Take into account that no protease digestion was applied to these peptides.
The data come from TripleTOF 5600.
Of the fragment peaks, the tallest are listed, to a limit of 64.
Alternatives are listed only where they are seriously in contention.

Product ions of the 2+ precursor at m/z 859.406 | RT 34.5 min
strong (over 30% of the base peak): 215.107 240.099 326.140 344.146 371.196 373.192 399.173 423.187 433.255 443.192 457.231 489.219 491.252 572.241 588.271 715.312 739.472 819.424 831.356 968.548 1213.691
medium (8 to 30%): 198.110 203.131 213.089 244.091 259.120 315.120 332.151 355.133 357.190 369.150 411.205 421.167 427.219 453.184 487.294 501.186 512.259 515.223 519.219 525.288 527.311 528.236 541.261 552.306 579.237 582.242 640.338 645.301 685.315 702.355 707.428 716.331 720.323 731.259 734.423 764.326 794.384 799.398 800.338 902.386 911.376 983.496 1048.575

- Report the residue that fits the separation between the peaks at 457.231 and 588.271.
  Gap: 131.040 | Match: methionine (M) | Residue mass: 131.040

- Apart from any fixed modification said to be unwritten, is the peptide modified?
  None to report.

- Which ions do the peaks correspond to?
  {"b3": 344.15, "b4": 457.23, "b5": 588.27, "b6": 716.33, "b7": 831.36, "y6-H2O": 685.32, "internal QEL": 371.20, "internal LMQ": 373.19, "internal ADQQ": 443.19}

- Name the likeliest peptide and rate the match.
  VDELMQDIADQQELA
Certainty: 0.99

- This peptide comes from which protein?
  Charged multivesicular body protein 4b (CHMP4B, Q9H444), residues 128 to 142.